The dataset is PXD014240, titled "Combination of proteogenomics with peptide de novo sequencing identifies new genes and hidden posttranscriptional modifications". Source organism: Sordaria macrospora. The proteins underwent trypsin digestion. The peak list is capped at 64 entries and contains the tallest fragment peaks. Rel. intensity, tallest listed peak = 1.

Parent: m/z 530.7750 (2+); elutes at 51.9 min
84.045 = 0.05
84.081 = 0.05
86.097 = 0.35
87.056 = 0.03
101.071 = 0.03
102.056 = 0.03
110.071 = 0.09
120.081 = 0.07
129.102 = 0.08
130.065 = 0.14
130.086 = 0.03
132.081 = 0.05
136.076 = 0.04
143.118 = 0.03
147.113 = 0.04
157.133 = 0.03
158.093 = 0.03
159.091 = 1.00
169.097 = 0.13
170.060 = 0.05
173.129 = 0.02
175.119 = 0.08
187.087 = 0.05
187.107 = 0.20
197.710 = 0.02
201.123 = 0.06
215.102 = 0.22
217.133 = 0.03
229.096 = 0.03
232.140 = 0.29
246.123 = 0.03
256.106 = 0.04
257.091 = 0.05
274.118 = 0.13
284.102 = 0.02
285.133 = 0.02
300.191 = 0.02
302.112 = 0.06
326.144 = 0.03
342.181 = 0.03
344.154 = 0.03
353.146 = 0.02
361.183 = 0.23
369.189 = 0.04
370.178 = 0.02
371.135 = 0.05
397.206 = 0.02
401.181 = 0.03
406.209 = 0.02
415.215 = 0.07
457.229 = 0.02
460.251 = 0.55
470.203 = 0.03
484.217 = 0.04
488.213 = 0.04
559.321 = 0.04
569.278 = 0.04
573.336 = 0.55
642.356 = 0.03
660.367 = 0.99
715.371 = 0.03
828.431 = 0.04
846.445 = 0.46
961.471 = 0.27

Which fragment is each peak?
175.119 (y1+ +R); 232.140 (y2+ +G); 361.183 (y3+ +E); 460.251 (y4+ +V); 573.336 (y5+ +L); 660.367 (y6+ +S); 846.445 (y7+ +W); 961.471 (y8+ +D); 215.102 (b2+ +VD); 401.181 (b3+ +W); 488.213 (b4+ +S); 158.093 (y1-NH3+); 344.154 (y3-NH3+); 642.356 (y6-H2O+); 828.431 (y7-H2O+); 415.215 (y7-NH3++); 470.203 (b4-H2O+); 187.107 (a2+); 173.129 (internal SL-CO); 201.123 (internal SL); 246.123 (internal WS-CO); 256.106 (internal WS-H2O); 274.118 (internal WS); 300.191 (internal SLV); 302.112 (internal DW); 84.045 (immonium E-H2O); 86.097 (immonium L/I); 102.056 (immonium E); 159.091 (immonium W)

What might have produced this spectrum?
VDWSLVEGR
Estimated probability: 99%

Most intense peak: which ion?
Identity of m/z 159.091: immonium W - the immonium ion of tryptophan.